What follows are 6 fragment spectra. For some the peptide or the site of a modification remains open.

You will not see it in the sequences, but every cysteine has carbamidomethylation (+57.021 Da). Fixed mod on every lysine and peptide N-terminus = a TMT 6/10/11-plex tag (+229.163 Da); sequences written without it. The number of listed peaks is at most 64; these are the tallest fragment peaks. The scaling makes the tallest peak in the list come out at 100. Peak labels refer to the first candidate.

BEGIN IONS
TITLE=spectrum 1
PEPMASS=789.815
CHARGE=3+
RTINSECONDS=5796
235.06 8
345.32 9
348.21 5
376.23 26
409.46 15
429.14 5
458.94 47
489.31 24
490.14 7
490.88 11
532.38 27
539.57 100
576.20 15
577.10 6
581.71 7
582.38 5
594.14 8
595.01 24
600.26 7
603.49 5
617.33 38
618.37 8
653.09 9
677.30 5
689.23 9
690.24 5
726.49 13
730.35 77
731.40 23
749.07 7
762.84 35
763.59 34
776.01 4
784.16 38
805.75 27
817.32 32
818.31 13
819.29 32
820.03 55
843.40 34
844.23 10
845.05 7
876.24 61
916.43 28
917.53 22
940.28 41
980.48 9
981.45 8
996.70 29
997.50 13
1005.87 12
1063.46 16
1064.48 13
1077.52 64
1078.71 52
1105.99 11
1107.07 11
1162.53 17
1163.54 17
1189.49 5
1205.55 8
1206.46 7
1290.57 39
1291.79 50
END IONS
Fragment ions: 730.35: y4, 1077.52: y7, 876.24: b13^2, 1078.71: y7 isotope, 940.28: b14^2, 1290.57: b9, 617.33: y3, 762.84: b11^2, 843.40: y5, 819.29: b12^2, 817.32: b5, 996.70: b15^2, 916.43: b6, 532.38: b7^2, 376.23: y1, 489.31: y2, 731.40: y4 isotope, 1162.53: b8, 1063.46: b7, 576.20: b3, 726.49: y10^2, 818.31: b5 isotope, 1064.48: b7 isotope, 1005.87: y15^2, 490.88: y6^2, 844.23: y5 isotope, 689.23: b4, 980.48: y6, 345.32: b4^2, 653.09: y9^2, 618.37: y3 isotope, 1205.55: y8, 1206.46: y8 isotope, 490.14: y2 isotope, 581.71: b8^2, 600.26: y3-NH3, 577.10: b3 isotope, 429.14: b2, 603.49: y8^2, 690.24: b4 isotope, 776.01: y11^2
Peptide call: QAFLQVFVQPHILQLK
Confidence in the match: very high
Other possibilities: -
Modified residues: only the fixed ones | Calculated mass: 2366.4244 Da | Bond coverage: 15 of 15 | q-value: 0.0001

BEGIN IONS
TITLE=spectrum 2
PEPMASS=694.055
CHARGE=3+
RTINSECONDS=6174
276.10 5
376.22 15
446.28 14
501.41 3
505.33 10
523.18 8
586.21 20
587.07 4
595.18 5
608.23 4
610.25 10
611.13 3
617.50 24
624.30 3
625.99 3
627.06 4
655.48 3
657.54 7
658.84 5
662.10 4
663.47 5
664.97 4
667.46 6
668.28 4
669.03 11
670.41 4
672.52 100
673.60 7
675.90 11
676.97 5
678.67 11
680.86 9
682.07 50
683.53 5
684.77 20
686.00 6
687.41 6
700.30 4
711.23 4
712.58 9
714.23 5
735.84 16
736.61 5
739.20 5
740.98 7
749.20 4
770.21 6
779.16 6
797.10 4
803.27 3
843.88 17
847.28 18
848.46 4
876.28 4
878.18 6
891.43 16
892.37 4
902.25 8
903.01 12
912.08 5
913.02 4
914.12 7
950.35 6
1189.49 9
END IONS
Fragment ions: 672.52: y11-H2O^2, 617.50: y10^2, 586.21: b10-H2O^2, 847.28: b6, 843.88: b15-H2O^2, 891.43: y6, 735.84: b13^2, 376.22: y1, 446.28: y6^2, 610.25: y3, 1189.49: b10, 523.18: y2, 595.18: b10^2, 700.30: b12^2, 848.46: b6 isotope, 892.37: y6 isotope, 611.13: y3 isotope
Peptide call: GMISTQPGSTPLASFK
Confidence in the match: high
Other possibilities: -
Modified residues: only the fixed ones | Calculated mass: 2079.1440 Da | Bond coverage: 6 of 15 | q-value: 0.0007

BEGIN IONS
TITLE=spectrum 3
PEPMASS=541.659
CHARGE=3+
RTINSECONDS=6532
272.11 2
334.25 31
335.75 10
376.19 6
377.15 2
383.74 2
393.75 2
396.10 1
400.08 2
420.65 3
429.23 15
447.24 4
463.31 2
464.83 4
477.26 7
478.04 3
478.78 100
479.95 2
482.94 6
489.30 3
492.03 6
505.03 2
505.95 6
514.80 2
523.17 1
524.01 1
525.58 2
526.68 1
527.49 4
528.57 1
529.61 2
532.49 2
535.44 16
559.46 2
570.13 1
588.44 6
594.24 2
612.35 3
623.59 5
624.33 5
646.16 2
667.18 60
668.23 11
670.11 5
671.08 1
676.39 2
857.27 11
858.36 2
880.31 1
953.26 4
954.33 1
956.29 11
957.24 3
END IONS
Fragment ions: 478.78: b7^2, 667.18: y6, 334.25: y6^2, 535.44: precursor-H2O^3, 429.23: b6^2, 857.27: b6, 668.23: y6 isotope, 956.29: b7, 612.35: b10^2, 957.24: b7 isotope, 383.74: y7^2, 676.39: b11^2, 858.36: b6 isotope
Peptide call: ILCIGAVPGLQPR
Confidence in the match: high
Other possibilities: -
Modified residues: only the fixed ones | Calculated mass: 1621.9541 Da | Bond coverage: 4 of 12 | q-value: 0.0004

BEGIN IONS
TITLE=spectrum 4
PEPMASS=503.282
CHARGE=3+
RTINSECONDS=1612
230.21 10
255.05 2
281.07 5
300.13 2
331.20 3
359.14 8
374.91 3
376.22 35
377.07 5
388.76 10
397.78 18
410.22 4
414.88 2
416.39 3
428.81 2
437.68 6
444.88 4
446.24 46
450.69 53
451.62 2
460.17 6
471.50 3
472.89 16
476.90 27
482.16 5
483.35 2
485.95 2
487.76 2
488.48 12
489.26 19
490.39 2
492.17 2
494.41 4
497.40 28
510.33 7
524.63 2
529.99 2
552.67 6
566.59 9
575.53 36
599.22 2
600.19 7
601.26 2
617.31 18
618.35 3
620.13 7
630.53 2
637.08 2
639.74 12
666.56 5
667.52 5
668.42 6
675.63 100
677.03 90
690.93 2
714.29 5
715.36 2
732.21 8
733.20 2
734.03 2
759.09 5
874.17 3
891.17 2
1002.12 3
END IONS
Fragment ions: 446.24: b5^2, 575.53: y7^2, 376.22: y1, 497.40: precursor-H2O^3, 489.26: y2, 617.31: y3, 388.76: b4^2, 566.59: b7^2 or y7-H2O^2, 620.13: b3, 510.33: b6^2, 460.17: b2, 377.07: y1 isotope, 444.88: y5^2, 618.35: y3 isotope, 331.20: a1, 490.39: y2 isotope, 524.63: y6^2
Peptide call: ETCRDQIK
Confidence in the match: very high
Other possibilities: -
Modified residues: only the fixed ones | Calculated mass: 1506.8230 Da | Bond coverage: 7 of 7 | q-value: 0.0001

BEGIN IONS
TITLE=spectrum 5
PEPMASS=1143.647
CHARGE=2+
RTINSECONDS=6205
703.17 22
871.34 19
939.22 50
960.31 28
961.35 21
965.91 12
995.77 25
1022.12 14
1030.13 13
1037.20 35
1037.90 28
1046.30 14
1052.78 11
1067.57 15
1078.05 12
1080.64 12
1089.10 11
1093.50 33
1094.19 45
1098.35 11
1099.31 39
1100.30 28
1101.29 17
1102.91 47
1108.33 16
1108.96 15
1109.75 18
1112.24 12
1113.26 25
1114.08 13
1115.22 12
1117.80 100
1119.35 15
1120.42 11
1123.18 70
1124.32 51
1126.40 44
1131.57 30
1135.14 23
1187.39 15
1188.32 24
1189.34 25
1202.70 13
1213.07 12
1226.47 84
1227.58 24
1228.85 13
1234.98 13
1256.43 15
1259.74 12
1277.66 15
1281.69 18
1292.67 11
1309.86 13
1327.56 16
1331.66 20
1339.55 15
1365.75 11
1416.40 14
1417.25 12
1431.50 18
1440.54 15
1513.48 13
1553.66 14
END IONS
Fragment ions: 1099.31: b8, 1100.30: b8 isotope, 960.31: y7, 703.17: y5, 961.35: y7 isotope, 871.34: b6, 1187.39: y9
Peptide call: ALTLQDLDNIWAAQAGK
Confidence in the match: low
Other possibilities: -

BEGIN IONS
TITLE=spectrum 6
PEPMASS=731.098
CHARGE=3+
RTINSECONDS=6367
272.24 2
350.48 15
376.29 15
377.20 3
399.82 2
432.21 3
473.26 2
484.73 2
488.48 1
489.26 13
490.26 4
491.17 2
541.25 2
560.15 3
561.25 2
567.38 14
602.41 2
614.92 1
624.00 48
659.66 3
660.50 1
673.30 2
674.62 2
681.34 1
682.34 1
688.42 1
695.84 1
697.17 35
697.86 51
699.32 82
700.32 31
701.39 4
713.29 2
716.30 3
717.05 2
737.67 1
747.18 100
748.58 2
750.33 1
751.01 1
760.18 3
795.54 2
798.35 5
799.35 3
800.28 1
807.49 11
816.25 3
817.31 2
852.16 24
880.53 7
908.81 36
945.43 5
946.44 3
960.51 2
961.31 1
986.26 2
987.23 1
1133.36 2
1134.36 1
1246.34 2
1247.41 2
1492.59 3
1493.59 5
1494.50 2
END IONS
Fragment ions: 747.18: b12^2, 699.32: y4, 697.86: b11^2, 624.00: b10^2, 908.81: b15^2, 700.32: y4 isotope, 852.16: b14^2, 376.29: y1, 350.48: y4^2, 567.38: b9^2, 489.26: y2, 798.35: y5, 945.43: y6, 490.26: y2 isotope, 1492.59: b12, 377.20: y1 isotope, 799.35: y5 isotope, 946.44: y6 isotope, 541.25: b3, 399.82: y5^2, 473.26: y6^2, 602.41: y3
Peptide call: DPVGGTTEFLFVPLIK
Confidence in the match: very high
Other possibilities: -
Modified residues: only the fixed ones | Calculated mass: 2190.2706 Da | Bond coverage: 8 of 15 | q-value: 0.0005

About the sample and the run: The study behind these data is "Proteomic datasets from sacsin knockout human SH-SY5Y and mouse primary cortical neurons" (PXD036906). The sample under study is from Mus musculus. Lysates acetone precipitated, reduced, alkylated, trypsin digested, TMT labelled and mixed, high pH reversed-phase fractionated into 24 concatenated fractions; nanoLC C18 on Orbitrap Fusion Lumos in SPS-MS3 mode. Digestion enzyme: trypsin. The experiment used CID for fragmentation. Low-resolution MS/MS; allow 0.5 m/z on fragment masses.